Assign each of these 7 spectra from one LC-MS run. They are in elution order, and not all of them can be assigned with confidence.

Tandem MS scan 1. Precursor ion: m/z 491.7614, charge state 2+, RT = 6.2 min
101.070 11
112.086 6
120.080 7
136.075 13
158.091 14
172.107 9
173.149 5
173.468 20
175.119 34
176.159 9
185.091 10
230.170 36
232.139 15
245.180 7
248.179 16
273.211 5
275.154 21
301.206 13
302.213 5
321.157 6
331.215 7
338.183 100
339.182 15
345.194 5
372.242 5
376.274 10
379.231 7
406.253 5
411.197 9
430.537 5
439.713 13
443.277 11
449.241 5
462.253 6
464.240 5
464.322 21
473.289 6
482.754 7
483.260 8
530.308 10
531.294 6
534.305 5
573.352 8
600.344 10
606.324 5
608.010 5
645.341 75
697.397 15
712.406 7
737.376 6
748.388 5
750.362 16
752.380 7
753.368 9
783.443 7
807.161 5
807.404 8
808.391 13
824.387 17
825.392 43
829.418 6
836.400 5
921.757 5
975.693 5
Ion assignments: 175.119 y1 +R | 338.183 y2 +Y | 301.206 b1 +(+229.16)-A | 372.242 b2 +A | 443.277 b3 +A | 530.308 b4 +S | 645.341 b5 +D | 808.391 b6 +Y | 158.091 y1-17 | 321.157 y2-17 | 273.211 a1 | 482.754 prec-18^2 | 112.086 immonium R-17 | 136.075 immonium Y | 230.170 whole tag | 483.260 prec-18^2+i
Suggested sequence: (+229.16)-AAASDYR (likely)

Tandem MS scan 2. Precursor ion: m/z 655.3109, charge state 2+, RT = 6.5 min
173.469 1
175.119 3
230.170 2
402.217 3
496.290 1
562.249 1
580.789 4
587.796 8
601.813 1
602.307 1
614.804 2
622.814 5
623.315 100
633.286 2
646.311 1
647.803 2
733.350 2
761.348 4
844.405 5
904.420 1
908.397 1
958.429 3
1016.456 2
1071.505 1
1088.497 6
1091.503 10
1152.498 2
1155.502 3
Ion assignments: 175.119 y1 +R | 402.217 b2 +(+229.16)-GD | 562.249 b3 +C(+57.02) | 633.286 b4 +A | 761.348 b5 +Q | 844.405 y7-64 | 958.429 b7-64 | 1071.505 b8-64 | 733.350 a5 | 623.315 prec-64^2 | 646.311 prec-18^2 | 230.170 whole tag
Suggested sequence: (+229.16)-GDC(+57.02)AQM(+15.99)NLR (very likely)
Molecular formula: C48[13C]4H89N16[15N]O18S2
Precursor error: -3.4 ppm
Matched intensity: 72%

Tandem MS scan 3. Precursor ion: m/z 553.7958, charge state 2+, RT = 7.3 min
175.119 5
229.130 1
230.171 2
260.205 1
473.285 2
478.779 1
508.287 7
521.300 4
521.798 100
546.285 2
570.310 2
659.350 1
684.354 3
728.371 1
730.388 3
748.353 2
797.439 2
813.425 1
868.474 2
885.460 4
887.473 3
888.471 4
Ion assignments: 175.119 y1 +R | 473.285 y4 +NLA | 659.350 y6 +GE | 730.388 y7 +A | 748.353 b5 | 229.130 y2-17 | 570.310 b4-64 | 684.354 b5-64 | 797.439 b6-64 | 868.474 b7-64 | 521.798 prec-64^2 | 230.171 whole tag
Suggested sequence: (+229.16)-M(+15.99)AGENLAR (very likely)
Molecular formula: C42[13C]4H80N13[15N]O15S
Precursor error: +1.6 ppm
Matched intensity: 82%
Protein match: Peptidase M11 gametolysin domain-containing protein (CHLRE_09g396772v5, A0A2K3DEM9)
Residues: 232-239

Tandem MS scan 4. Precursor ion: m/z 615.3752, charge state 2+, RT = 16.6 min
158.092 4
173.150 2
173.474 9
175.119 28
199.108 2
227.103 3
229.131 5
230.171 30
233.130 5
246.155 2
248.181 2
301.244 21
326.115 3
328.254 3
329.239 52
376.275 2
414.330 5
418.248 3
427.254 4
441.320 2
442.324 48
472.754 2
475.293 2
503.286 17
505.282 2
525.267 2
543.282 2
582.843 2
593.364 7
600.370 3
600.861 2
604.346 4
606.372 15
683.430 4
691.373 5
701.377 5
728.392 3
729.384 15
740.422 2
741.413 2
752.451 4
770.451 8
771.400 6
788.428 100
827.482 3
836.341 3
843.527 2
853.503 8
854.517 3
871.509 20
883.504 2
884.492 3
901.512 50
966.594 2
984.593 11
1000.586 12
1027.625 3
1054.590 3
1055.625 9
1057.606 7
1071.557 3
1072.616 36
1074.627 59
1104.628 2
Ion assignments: 175.119 y1 +R | 246.155 y2 +A | 604.346 y6 | 691.373 y7 +S | 788.428 y8 +P | 901.512 y9 +I | 329.239 b1 +(+229.16)-V | 442.324 b2 +I | 683.430 b5 +PSG | 871.509 b7 +ST | 984.593 b8 +I | 1055.625 b9 +A | 158.092 y1-17 | 229.131 y2-17 | 771.400 y8-17 | 883.504 y9-18 | 884.492 y9-17 | 752.451 b6-18 | 853.503 b7-18 | 301.244 a1 | 414.330 a2 | 606.372 prec-18^2 | 543.282 internal PSGSTI | 230.171 whole tag
Suggested sequence: (+229.16)-VIPSGSTIAR (near certain)
Molecular formula: C51[13C]4H97N14[15N]O16
Precursor error: +1.3 ppm
Matched intensity: 63%

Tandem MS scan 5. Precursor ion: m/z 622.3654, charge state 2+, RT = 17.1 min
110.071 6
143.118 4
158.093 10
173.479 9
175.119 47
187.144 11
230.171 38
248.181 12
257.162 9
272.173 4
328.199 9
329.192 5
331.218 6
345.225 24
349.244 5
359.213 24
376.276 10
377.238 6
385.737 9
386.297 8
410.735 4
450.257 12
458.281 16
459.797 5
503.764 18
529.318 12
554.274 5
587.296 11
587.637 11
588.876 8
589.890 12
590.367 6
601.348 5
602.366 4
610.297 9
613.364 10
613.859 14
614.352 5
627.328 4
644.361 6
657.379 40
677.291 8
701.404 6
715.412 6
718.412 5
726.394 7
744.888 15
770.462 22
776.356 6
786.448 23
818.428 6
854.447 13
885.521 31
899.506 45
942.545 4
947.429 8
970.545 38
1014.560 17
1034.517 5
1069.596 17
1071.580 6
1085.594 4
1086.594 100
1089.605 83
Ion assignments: 175.119 y1 +R | 345.225 y3 +AV | 715.412 y6 +QLE | 786.448 y7 +A | 885.521 y8 +V | 359.213 b1 +(+229.16)-E | 458.281 b2 +V | 529.318 b3 +A | 657.379 b4 +Q | 770.462 b5 +L | 899.506 b6 +E | 970.545 b7 +A | 158.093 y1-17 | 257.162 y2-17 | 328.199 y3-17 | 331.218 a1 | 942.545 a7 | 613.364 prec-18^2 | 230.171 whole tag
Suggested sequence: (+229.16)-EVAQLEAVR (near certain)
Molecular formula: C51[13C]4H95N14[15N]O17
Precursor error: +2.2 ppm
Matched intensity: 44%
Protein match: Tektin (CHLREDRAFT_24358, A8J8F6)
Residues: 180-188

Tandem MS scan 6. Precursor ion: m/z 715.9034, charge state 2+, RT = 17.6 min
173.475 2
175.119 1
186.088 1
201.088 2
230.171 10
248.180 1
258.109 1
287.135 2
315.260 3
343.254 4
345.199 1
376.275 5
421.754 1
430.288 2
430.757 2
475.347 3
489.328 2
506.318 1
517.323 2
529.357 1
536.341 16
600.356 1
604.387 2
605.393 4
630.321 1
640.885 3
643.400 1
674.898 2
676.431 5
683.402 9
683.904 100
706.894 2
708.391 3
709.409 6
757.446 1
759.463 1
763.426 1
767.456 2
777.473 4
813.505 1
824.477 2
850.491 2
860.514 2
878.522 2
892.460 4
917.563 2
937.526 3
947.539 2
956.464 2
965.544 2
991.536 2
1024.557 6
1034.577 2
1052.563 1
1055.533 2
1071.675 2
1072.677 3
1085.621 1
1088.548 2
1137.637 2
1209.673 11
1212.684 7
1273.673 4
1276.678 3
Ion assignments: 376.275 y1 +K(+229.16) | 475.347 y2 +V | 604.387 y3 +E | 767.456 y4 +Y | 1088.548 y7 +SSM(+15.99) | 343.254 b1 +(+229.16)-L | 430.288 b2 +S | 517.323 b3 +S | 956.464 b6 +M(+15.99)YE | 1055.533 b7 +V | 850.491 y5-64 | 937.526 y6-64 | 1024.557 y7-64 | 600.356 b4-64 | 763.426 b5-64 | 892.460 b6-64 | 991.536 b7-64 | 315.260 a1 | 489.328 a3 | 683.904 prec-64^2 | 706.894 prec-18^2 | 230.171 whole tag
Suggested sequence: (+229.16)-LSSM(+15.99)YEVK(+229.16) (very likely)
Molecular formula: C58[13C]8H109N11[15N]2O19S
Precursor error: +2.1 ppm
Matched intensity: 57%
Protein match: 40S ribosomal protein S24 (CHLRE_10g456200v5, A8I0I1)
Residues: 45-52

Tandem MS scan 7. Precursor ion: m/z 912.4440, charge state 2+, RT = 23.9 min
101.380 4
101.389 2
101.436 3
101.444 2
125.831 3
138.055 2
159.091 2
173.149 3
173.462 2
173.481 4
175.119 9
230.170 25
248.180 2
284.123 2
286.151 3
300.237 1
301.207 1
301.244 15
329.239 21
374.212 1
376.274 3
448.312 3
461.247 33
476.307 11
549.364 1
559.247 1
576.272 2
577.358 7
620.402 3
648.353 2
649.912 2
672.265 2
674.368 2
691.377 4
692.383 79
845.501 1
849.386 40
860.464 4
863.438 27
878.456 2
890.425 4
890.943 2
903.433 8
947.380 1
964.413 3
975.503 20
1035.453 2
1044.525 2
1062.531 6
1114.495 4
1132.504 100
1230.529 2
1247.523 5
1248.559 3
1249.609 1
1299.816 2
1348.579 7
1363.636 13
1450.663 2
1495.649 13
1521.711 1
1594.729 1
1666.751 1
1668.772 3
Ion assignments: 175.119 y1 +R | 374.212 y3 +AQ | 461.247 y4 +S | 576.272 y5 +D | 849.386 y7 +SW | 964.413 y8 +D | 1035.453 y9 +A | 1132.504 y10 +P | 1247.523 y11 +D | 1348.579 y12 +T | 1495.649 y13 +F | 329.239 b1 +(+229.16)-V | 476.307 b2 +F | 577.358 b3 +T | 692.383 b4 +D | 860.464 b6 +PA | 975.503 b7 +D | 1062.531 b8 +S | 1363.636 b10 +WD | 1450.663 b11 +S | 1521.711 b12 +A | 286.151 y2-17 | 559.247 y5-17 | 947.380 y8-17 | 1114.495 y10-18 | 674.368 b4-18 | 1044.525 b8-18 | 301.244 a1 | 448.312 a2 | 549.364 a3 | 903.433 prec-18^2 | 284.123 internal DPA | 672.265 internal PADSWD | 159.091 immonium W | 230.170 whole tag
Suggested sequence: (+229.16)-VFTDPADSWDSAQR (near certain)
Molecular formula: C77[13C]4H119N20[15N]O27
Precursor error: +2.5 ppm
Matched intensity: 83%
Protein match: Chitinase (CHLRE_10g458350v5, A0A2K3DBP7)
Residues: 5207-5220

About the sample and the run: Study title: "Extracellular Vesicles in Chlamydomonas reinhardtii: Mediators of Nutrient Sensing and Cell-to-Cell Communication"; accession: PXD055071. Material from Chlamydomonas reinhardtii was analysed. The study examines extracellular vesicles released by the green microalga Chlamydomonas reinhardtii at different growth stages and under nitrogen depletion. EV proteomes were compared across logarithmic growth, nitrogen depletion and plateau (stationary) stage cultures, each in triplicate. Recorded for this sample: material: extracellular vesicles from culture medium. Proteins were cut into peptides with trypsin. The instrument was Orbitrap Fusion, and the fragmentation method was HCD.